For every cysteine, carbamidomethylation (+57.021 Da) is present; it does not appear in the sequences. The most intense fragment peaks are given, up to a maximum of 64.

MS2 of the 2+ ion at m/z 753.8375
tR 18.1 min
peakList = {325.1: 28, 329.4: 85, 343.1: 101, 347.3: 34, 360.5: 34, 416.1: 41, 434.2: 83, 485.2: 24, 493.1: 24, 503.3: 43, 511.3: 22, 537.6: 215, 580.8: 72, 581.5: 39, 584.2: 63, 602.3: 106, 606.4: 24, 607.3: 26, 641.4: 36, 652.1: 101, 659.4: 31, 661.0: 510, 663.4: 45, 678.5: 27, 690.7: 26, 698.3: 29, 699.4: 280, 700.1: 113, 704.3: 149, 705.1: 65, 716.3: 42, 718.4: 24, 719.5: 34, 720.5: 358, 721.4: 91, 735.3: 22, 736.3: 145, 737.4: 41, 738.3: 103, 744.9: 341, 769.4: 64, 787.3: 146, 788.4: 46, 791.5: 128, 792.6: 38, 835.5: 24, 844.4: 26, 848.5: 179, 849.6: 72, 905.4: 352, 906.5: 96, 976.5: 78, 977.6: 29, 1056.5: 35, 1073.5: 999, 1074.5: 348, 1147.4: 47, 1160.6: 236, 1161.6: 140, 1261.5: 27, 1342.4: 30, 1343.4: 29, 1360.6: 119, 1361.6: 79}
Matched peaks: y5 at 663.4, y6 +G at 720.5, y7 +A at 791.5, y8 +G at 848.5, y9 +G at 905.4, y10 +A at 976.5, y11 +P at 1073.5, y11 2+ at 537.6, y12 +S at 1160.6, y12 2+ at 580.8, y13 2+ +C at 661.0, y14 2+ +S at 704.3, b3 +VSC at 347.3, b4 +S at 434.2, b6 +PA at 602.3, b7 +G at 659.4, b8 +G at 716.3, b9 +A at 787.3, b10 +G at 844.4, b12 +CE[Methyl] at 1147.4, b13 +N at 1261.5, b14 +V at 1360.6, y3-NH3 at 343.1, y4-H2O at 485.2, y11-NH3 at 1056.5, b4-H2O at 416.1, b6-H2O at 584.2, b7-H2O at 641.4, b8-H2O at 698.3, b9-H2O at 769.4, prec-H2O 2+ at 744.9, y6 M+1 at 721.4, b9 M+1 at 788.4, y7 M+1 at 792.6, y8 M+1 at 849.6, y9 M+1 at 906.5, y10 M+1 at 977.6, y11 M+1 at 1074.5, y12 M+1 at 1161.6, b14 M+1 at 1361.6
Interpretation: VSCSPAGGAGCE[Methyl]NVK (fairly high)
Mods: methylation on E12 | Calculated mass: 1505.6603 Da | Precursor mass error: +0.1 ppm | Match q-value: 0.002 | Source protein: galacturonan 1,4-alpha-galacturonidase (BN1708_010412, A0A0G4KR96) | Precursor neutral mass: 1505.660 Da

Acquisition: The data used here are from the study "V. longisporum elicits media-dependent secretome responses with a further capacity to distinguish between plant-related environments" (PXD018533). Material from Verticillium longisporum was analysed. Supernatant proteins precipitated with TCA/acetone, separated by 12% SDS-PAGE, lanes cut into ten slices, in-gel trypsin digestion; C18 PepMap nano-LC with LTQ Velos Pro MS/MS; Proteome Discoverer Sequest/Mascot search, spectral counting. Experimental condition: strain: Vl43; material: culture supernatant (exoproteome); medium: simulated xylem medium; time: 4 days in test medium after 4 days pre-culture. Peptides were produced with trypsin as the protease. Note that the data were acquired on LTQ Orbitrap Velos with CID fragmentation. Low-resolution MS/MS; allow 0.5 m/z on fragment masses.